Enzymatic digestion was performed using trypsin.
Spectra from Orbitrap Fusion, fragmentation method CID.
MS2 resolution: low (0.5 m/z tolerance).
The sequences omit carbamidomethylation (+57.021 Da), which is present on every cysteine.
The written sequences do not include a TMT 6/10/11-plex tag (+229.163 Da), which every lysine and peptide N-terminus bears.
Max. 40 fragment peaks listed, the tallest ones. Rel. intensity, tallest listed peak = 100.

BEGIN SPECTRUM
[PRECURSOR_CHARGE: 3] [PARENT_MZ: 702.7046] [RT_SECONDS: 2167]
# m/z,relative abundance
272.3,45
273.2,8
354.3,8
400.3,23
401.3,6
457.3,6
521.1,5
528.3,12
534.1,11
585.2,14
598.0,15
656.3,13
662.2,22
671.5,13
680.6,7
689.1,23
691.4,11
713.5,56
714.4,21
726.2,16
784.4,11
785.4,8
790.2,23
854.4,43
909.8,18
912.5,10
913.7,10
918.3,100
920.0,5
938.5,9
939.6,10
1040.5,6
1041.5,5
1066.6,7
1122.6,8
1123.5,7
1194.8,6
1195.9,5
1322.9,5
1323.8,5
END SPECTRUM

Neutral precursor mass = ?
In daltons, 2105.092, from (m/z − 1.00728) × 3.

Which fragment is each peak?
m/z 272.3: y2
m/z 400.3: y3
m/z 401.3: y3 13C
m/z 457.3: b2
m/z 521.1: y8²⁺
m/z 528.3: y4
m/z 534.1: b7²⁺
m/z 585.2: y9²⁺ or b3
m/z 598.0: b8²⁺
m/z 656.3: y5
m/z 662.2: b9²⁺
m/z 713.5: b4
m/z 714.4: b4 13C
m/z 726.2: b10²⁺
m/z 784.4: y6
m/z 790.2: b11²⁺
m/z 854.4: b12²⁺
m/z 912.5: y7
m/z 918.3: b13²⁺
m/z 938.5: b6
m/z 1040.5: y8
m/z 1041.5: y8 13C
m/z 1066.6: b7
m/z 1194.8: b8
m/z 1195.9: b8 13C
m/z 1322.9: b9
m/z 1323.8: b9 13C

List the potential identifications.
  VQQQPQQQQQQQQPR | 99%

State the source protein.
Apoptosis inhibitory 5 (PAPYR_4400, A0ABQ8UMG6), residues 630 to 644.

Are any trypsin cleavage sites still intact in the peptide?
None.

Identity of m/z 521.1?
m/z 521.1 is labelled y8²⁺, which refers to the last 8 residues (QQQQQQPR), charge 2+.